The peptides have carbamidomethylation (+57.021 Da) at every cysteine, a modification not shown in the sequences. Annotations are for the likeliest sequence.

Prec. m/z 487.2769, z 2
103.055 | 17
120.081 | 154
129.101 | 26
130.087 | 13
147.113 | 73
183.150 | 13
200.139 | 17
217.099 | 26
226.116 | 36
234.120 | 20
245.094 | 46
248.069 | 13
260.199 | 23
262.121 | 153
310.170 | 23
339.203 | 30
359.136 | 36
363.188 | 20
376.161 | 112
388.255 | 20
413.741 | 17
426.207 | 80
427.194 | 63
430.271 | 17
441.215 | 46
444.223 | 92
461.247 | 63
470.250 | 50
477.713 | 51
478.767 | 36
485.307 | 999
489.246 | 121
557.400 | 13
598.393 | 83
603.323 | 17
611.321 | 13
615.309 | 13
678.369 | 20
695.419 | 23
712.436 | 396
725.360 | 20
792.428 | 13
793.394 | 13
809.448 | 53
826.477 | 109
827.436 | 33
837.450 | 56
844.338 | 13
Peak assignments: y1 +K = 147.113, y2 +I = 260.199, y3 +Q = 388.255, y4 +P = 485.307, y5 +I = 598.393, y6 +N = 712.436, y7 +N = 826.477, y7^2 = 413.741, b2 +FN = 262.121, b3 +N = 376.161, b4 +I = 489.246, b7 +PQI = 827.436, y1-H2O = 129.101, y1-NH3 = 130.087, y7-NH3 = 809.448, b2-NH3 = 245.094, b3-NH3 = 359.136, a2 = 234.120, a4 = 461.247, precursor-NH3^2 = 478.767, int(PQ) = 226.116, int(IPQ) = 339.203, immonium F = 120.081
ID: FNNIPQIK (0.99)
Molecular formula: C45H72N12O12
Monoisotopic mass: 972.5393 Da
Error: -0.0 ppm
Bonds covered: 7 of 7
Precursor neutral mass: 972.539 Da
Order taken from the database: none

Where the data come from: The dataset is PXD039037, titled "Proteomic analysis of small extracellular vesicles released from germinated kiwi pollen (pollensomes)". The origin of the sample is Actinidia chinensis. The digestion used trypsin. Instrument | TripleTOF 6600.